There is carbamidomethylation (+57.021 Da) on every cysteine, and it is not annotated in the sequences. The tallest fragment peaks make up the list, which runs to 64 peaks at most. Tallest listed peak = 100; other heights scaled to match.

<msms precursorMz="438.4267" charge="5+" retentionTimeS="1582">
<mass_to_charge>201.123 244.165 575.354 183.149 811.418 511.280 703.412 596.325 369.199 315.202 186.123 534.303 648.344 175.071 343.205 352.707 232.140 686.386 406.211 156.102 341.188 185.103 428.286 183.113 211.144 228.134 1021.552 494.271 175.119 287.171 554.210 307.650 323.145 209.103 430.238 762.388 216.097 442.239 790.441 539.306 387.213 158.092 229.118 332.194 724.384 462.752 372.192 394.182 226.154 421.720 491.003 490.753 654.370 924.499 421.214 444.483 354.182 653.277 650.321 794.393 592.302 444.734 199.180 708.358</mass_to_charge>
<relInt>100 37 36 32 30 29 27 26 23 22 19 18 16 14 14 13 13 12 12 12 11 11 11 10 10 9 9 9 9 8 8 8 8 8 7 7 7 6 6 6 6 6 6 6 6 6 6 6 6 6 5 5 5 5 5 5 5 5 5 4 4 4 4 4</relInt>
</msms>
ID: DINAHACVTGKPISQGGIHGR (secure, 99%)
Modified residues: only the fixed ones | Chemical formula: C91H150N32O29S | Calculated monoisotopic mass: 2187.0967 Da | Mass error: +0.2 ppm | Share of listed intensity explained: 54% | Backbone bonds with an ion: 11 of 20 | Termini: one end was not made by the enzyme | Order not fixed by the main ion series: D1-I2, N3-A4, H5-K11, G17-I18
Labelled peaks: [(201.123, "a2"), (183.149, "int(PI-CO)"), (811.418, "y8"), (511.280, "y10(2+)"), (596.325, "y6"), (369.199, "y3"), (186.123, "int(GK)"), (232.140, "y2"), (406.211, "y8(2+)"), (341.188, "y10(3+)"), (185.103, "y3(2+)"), (211.144, "int(PI)"), (228.134, "int(IN)"), (1021.552, "y10"), (175.119, "y1"), (287.171, "int(TGK)"), (323.145, "int(NAH)"), (209.103, "int(AH)"), (216.097, "int(SQ)"), (539.306, "y5"), (158.092, "y1-NH3"), (229.118, "b2"), (724.384, "y7"), (462.752, "y9(2+)"), (394.182, "int(NAHA)"), (226.154, "int(KP)"), (924.499, "y9"), (354.182, "y7-NH3(2+)"), (794.393, "y8-NH3"), (592.302, "y17(3+)")]

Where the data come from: Experimental condition: genotype: wild type; material: liver. For digestion, trypsin was used. Note that fragmentation was by HCD.